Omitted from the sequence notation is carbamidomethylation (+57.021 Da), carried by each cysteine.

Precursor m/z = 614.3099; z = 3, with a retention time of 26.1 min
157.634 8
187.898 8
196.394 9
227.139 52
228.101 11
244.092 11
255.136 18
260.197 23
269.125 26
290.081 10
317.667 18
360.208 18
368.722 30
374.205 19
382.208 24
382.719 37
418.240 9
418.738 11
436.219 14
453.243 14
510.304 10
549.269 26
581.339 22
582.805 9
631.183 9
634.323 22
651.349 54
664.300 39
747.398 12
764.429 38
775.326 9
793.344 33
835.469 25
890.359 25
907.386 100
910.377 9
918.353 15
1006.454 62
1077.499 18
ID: [+26.0157]-DLKPGNLAVNEDCELK
How sure: 0.75
Other contenders: n/a
Fragment assignments: 227.14 is a2 | 244.09 is internal-NE | 255.14 is b2 | 260.20 is y2 | 269.13 is internal-PGN | 290.08 is internal-CE | 317.67 is b6-NH3++ | 374.21 is b7-NH3++ | 382.21 is internal-PGNL | 382.72 is b7++ | 418.24 is b8++ | 549.27 is y4 | 634.32 is b6-NH3 | 651.35 is b6 | 664.30 is y5 | 747.40 is b7-NH3 | 764.43 is b7 | 775.33 is y6-H2O | 793.34 is y6 | 835.47 is b8 | 890.36 is y7-NH3 | 907.39 is y7 | 1006.45 is y8 | 1077.50 is y9

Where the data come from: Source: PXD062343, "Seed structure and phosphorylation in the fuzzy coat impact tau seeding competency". Organism: Homo sapiens. Recorded for this sample: treatment: SAPK4 (MAPK13) kinase. Digested with trypsin. Fragmentation: HCD; instrument: Orbitrap Exploris 480.